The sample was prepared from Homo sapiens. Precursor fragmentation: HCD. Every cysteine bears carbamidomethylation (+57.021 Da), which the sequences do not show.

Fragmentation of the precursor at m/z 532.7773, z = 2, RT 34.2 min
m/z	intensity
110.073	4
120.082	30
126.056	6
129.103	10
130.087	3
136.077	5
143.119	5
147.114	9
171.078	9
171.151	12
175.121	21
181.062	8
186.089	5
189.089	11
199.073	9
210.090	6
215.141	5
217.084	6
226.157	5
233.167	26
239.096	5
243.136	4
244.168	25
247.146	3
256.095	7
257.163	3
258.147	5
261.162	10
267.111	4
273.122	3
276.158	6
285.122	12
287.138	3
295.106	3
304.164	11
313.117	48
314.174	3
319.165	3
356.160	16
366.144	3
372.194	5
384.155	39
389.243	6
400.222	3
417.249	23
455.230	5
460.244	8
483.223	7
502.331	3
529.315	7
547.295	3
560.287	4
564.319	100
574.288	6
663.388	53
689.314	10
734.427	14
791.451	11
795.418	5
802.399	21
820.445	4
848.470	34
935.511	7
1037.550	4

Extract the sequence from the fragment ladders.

In neutral form, the 2+ precursor at m/z 532.7773 has a mass of 1063.540 Da.

y ions in order from the C-terminus, measured from water plus a proton (19.018):
y1 175.121: +156.103 = R
y2 304.164: +129.043 = E
y3 417.249: +113.085 = L/I
y4 564.319: +147.070 = F
y5 663.388: +99.069 = V
y6 734.427: +71.039 = A
y7 791.451: +57.024 = G
y8 848.470: +57.019 = G
y9 935.511: +87.041 = S
Remaining mass between the last y ion and MH+: 129.04 = E

Sequence matched: ESGGAVFLER (theoretical mass 1063.530 Da). The steps do not tell L from I, so the letters chosen there are not shown by the ladders.

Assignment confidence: almost certain, 99%
Fragment annotation: 564.319 [y4], 663.388 [y5], 313.117 [b4-H2O], 384.155 [b5-H2O], 848.470 [y8], 120.082 [immonium F], 233.167 [internal FL-CO], 417.249 [y3], 175.121 [y1], 734.427 [y6], 304.164 [y2], 791.451 [y7], 189.089 [a2], 261.162 [internal FL], 199.073 [b2-H2O], 256.095 [b3-H2O], 935.511 [y9], 483.223 [b6-H2O], 217.084 [b2], 215.141 [internal LE-CO], 186.089 [internal GGA], 243.136 [internal LE], 273.122 [internal SGGA], 547.295 [y4-NH3], 400.222 [y3-NH3], 287.138 [y2-NH3], 247.146 [internal VF]